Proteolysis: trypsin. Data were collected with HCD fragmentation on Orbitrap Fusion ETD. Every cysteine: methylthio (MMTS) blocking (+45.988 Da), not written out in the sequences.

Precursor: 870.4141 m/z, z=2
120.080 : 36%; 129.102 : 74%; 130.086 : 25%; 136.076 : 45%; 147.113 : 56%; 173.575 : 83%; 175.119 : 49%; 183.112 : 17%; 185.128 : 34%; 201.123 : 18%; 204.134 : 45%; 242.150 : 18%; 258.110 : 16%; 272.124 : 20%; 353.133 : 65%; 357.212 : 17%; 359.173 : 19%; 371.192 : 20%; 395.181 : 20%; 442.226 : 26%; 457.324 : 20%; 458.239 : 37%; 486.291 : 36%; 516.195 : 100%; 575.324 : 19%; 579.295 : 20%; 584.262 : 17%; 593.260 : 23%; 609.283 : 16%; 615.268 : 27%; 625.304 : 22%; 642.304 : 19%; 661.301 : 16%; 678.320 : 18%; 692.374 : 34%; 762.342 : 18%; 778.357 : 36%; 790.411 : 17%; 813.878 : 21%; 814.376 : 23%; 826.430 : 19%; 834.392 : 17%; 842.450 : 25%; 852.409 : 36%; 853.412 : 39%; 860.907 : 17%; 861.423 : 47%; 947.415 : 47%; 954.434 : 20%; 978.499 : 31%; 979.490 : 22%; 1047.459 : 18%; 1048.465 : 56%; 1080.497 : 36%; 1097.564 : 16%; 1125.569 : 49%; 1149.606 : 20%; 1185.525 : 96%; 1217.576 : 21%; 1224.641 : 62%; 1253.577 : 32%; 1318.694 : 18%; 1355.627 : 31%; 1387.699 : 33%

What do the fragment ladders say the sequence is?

Given a precursor m/z of 870.4141 and a charge of 2+, the neutral mass equals 1738.814 Da.

y-ion ladder, read starting at the C-terminus, from H2O plus a proton (19.018):
y1 147.113: +128.095 = K
y2 204.134: +57.021 = G
y3 353.133: +148.999 = C(+45.99)
y4 516.195: +163.062 = Y
y5 615.268: +99.073 = V
y6 762.342: +147.074 = F
y8 947.415: +185.073 = tentatively A + N, or G + Q, order unknown
y9 1048.465: +101.050 = T
y10 1185.525: +137.060 = H
y12 1355.627: +170.102 = tentatively A + V, or G + L/I, order unknown
From the final y ion to the full peptide (MH+): 384.19 = an open gap

b-ion ladder, read starting at the N-terminus, from a single proton (1.007):
b2 185.128: +184.121 = tentatively A + L/I, order unknown
b ion 442.226: +257.098 = tentatively A + W, or E + Q, order unknown
b ion 692.374: +250.148 = tentatively H + L/I, order unknown
b ion 978.499: +286.125 = an open gap
b ion 1125.569: +147.070 = F
b ion 1224.641: +99.072 = V
b ion 1387.699: +163.058 = Y
Remainder from the last b ion to MH+ minus water: 334.11 = an open gap

Between the cleavages of b 185.128 and y 1355.627, by the precursor mass: 200.07 = tentatively A + E, order unknown
Between the cleavages of b 442.226 and y 1355.627, by the precursor mass: 57.02 = G
Between the cleavages of b 442.226 and y 1185.525, by the precursor mass: 113.08 = L/I

Reading, N- to C-terminus: {184.121}{200.07}GLHT{185.073}FVYCGK (unresolved stretches are given as masses). Mass does not tell L from I, so L stands for either.

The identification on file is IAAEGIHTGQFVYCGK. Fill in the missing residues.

184.121 Da is IA, whose residues add up to 184.121.
200.07 Da is AE, whose residues add up to 200.080.
185.073 Da is GQ, whose residues add up to 185.080.
Calculated mass 1738.817 Da; observed 1738.814 Da.

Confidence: firm, 99%
Assignments: y1 +K (147.113), y2 +G (204.134), y3 +C (353.133), y4 +Y (516.195), y5 +V (615.268), y6 +F (762.342), y8 +GQ (947.415), y9 +T (1048.465), y10 +H (1185.525), y10++ (593.260), y12 +GI (1355.627), y12++ (678.320), y14++ +AE (778.357), y15++ +A (813.878), b2 +IA (185.128), b5 +AEG (442.226), b7 +IH (692.374), b10 +TGQ (978.499), b11 +F (1125.569), b12 +V (1224.641), b13 +Y (1387.699), y1-H2O (129.102), y1-NH3 (130.086), y10-H2O++ (584.262), precursor-H2O++ (861.423), int AEG (258.110), int AAE (272.124), int AEGI (371.192), imm F (120.080), imm Y (136.076), y15++ iso1 (814.376)